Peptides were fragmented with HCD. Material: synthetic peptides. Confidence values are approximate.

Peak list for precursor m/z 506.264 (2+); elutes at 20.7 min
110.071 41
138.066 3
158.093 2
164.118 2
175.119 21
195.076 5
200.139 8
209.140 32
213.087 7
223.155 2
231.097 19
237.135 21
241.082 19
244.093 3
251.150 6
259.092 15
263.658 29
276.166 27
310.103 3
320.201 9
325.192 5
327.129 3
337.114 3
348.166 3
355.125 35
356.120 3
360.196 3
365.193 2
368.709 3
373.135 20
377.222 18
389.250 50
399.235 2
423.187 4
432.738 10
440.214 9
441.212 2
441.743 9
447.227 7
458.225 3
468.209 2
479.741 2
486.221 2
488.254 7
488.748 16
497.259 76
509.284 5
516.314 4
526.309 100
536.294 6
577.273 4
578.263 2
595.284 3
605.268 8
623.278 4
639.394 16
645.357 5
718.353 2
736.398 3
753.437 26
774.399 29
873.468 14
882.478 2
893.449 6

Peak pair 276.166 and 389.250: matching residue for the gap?
The difference is 113.084, which corresponds to leucine or isoleucine (L/I), residue mass 113.084.

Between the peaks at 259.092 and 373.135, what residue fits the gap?
gap=114.043; residue=asparagine (N); residue mass=114.043

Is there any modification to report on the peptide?
No, there is none to report.

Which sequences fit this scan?
EENIHLTR (very strong)

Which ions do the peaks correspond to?
110.071 H immonium, 158.093 y1-17, 175.119 y1, 223.155 internal IH-28, 231.097 a2, 241.082 b2-18, 244.093 internal EN, 251.150 internal IH, 259.092 b2, 263.658 y4^2, 276.166 y2, 320.201 y5^2, 355.125 b3-18, 365.193 internal NIH, 368.709 y6-17^2, 373.135 b3, 377.222 y6^2, 389.250 y3, 432.738 y7-18^2, 441.743 y7^2, 458.225 a4, 468.209 b4-18, 486.221 b4, 497.259 precursor-18^2, 509.284 y4-17, 526.309 y4, 595.284 a5, 605.268 b5-18, 623.278 b5, 639.394 y5, 718.353 b6-18, 753.437 y6, 882.478 y7

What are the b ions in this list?
b2, b3, b4 and b5.